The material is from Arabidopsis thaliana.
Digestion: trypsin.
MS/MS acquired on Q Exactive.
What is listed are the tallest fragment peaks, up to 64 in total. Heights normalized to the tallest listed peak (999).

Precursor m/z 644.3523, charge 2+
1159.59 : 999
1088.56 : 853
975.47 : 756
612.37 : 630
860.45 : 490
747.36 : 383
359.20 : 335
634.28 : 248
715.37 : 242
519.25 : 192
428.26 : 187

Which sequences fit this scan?
KAIDLIDEAGSR (confidence 0.99)

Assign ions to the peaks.
428.26 -> b4; 519.25 -> y5; 634.28 -> y6; 747.36 -> y7; 860.45 -> y8; 975.47 -> y9; 1088.56 -> y10; 1159.59 -> y11

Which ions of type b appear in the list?
b4.